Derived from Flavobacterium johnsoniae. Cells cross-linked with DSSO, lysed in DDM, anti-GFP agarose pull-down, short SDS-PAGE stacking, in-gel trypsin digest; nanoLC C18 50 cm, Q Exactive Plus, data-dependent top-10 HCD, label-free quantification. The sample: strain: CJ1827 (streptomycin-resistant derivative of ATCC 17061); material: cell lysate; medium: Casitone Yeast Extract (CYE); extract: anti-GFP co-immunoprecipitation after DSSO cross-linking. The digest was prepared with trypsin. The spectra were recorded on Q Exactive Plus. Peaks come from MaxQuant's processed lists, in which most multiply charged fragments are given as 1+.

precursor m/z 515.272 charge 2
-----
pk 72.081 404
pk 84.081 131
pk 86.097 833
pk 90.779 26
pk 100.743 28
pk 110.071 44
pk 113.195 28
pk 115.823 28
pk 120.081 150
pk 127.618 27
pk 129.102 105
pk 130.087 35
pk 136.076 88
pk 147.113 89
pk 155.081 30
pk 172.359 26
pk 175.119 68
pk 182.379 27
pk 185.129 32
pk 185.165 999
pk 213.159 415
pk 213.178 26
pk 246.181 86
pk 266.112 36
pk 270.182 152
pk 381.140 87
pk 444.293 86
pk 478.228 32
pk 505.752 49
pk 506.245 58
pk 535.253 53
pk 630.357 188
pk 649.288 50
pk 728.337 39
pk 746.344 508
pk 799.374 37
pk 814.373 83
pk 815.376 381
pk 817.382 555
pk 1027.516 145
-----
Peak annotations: y1 +K 147.113, y3 +W(ox)E 478.228, y4 +G 535.253, y5 +N 649.288, y6 +P 746.344, y7 +A 817.382, b2 +VI 213.159, y1-H2O 129.102, y1-NH3 130.087, y6-H2O 728.337, y7-H2O 799.374, a2 185.165, int(IA) 185.129, immonium V 72.081, immonium K-NH3 84.081, immonium L/I 86.097
Best match: VIAPNGW(ox)EK
Probability correct: 75%
Neutral mass: 1028.529 Da